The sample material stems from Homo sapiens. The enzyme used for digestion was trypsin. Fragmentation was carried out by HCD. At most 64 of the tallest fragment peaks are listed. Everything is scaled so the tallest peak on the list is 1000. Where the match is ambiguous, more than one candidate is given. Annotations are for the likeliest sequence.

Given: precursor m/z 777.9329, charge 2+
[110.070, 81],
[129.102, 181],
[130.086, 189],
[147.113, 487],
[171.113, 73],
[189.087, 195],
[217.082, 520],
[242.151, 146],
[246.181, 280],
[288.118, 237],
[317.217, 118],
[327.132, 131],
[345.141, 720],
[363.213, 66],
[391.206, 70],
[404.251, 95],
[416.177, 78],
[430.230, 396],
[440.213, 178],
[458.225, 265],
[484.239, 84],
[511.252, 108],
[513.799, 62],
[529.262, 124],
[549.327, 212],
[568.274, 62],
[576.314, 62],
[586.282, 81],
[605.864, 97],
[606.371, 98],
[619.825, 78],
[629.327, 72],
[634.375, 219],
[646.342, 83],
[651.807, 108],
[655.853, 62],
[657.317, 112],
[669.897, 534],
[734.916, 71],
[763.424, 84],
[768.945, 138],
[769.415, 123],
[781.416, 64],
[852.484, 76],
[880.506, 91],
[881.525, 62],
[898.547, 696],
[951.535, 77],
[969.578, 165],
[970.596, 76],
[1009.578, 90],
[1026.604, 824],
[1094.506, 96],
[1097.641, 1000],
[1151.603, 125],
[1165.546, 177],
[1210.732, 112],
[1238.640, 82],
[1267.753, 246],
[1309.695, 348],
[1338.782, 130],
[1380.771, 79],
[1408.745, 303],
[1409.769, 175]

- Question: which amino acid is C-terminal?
  Lysine (K).

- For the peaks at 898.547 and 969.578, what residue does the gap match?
  Peak-to-peak difference 71.031; matches alanine (A), residue mass 71.037.

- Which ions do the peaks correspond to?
  y1+ 147.113
y2+ 246.181
y3+ 317.217
y4+ 404.251
y9+ 898.547
y10+ 969.578
y11+ 1026.604
y11++ 513.799
y12+ 1097.641
y12++ 549.327
y13+ 1210.732
y13++ 605.864
y14+ 1267.753
y14++ 634.375
y15+ 1338.782
y15++ 669.897
b2+ 217.082
b3+ 288.118
b4+ 345.141
b5+ 458.225
b6+ 529.262
b7+ 586.282
b8+ 657.317
b13+ 1151.603
b13++ 576.314
b14+ 1238.640
b14++ 619.825
b15+ 1309.695
b16+ 1408.745
y1-H2O+ 129.102
y1-NH3+ 130.086
y9-NH3+ 881.525
y11-NH3+ 1009.578
b4-H2O+ 327.132
b5-H2O+ 440.213
b6-H2O+ 511.252
b7-H2O+ 568.274
b15-H2O++ 646.342
a2+ 189.087
a5+ 430.230
a8+ 629.327
p-NH3++ 769.415
internal GL 171.113
internal AGL 242.151
y13++ iso1 606.371

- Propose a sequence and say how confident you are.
  SEAGLAGAPARAVSAVK (99%)

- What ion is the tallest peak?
  The peak at m/z 1097.641 comes from y12+, that is, the last 12 residues (AGAPARAVSAVK), charge 1+.

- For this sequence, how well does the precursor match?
  Calculated m/z 777.9336 implies an error of -0.8 ppm.

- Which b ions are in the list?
  b2, b3, b4, b5, b6, b7, b8, b13, b14, b15 and b16.

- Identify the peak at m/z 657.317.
  Ion: b8+. m/z: 657.317. Corresponds to the first 8 residues (SEAGLAGA), charge 1+.